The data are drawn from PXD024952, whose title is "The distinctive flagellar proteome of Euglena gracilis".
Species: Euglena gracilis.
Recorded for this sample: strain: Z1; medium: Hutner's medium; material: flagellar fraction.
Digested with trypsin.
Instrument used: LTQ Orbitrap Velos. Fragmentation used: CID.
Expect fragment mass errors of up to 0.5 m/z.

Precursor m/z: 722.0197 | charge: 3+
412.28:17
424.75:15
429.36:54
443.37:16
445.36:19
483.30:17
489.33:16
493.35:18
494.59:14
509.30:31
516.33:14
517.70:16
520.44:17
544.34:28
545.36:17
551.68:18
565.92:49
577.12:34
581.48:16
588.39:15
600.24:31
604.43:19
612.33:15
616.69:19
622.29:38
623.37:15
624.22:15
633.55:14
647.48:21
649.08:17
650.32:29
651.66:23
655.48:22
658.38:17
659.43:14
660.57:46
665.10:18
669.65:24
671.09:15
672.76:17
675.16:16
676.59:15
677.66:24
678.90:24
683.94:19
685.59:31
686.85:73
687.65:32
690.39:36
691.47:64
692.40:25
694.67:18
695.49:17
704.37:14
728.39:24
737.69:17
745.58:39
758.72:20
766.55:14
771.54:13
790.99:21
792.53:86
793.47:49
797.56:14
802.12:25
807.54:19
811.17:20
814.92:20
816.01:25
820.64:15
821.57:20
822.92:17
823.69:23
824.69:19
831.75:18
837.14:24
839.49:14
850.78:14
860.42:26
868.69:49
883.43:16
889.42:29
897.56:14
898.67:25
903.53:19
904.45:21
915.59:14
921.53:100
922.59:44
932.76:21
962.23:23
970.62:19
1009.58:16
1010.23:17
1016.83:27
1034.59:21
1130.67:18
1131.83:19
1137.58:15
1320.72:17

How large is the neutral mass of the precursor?
The expression (m/z − 1.00728) × 3 evaluates to 2163.037 Da.

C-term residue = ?
Lysine, K.

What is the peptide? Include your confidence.
TTHIQLEFC(cam)IETFDPNAK
Confidence: confident

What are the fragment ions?
412.28 is y4-NH3 or b7++; 429.36 is y4; 544.34 is y5; 565.92 is b9++; 581.48 is b5; 622.29 is b10++; 686.85 is b11++; 691.47 is y6; 692.40 is y6 iso1; 737.69 is b12++; 792.53 is y7; 793.47 is y7 iso1; 811.17 is b13++; 868.69 is b14++; 903.53 is y8-H2O; 921.53 is y8; 922.59 is y8 iso1; 970.62 is b8; 1009.58 is b17++; 1034.59 is y9; 1130.67 is b9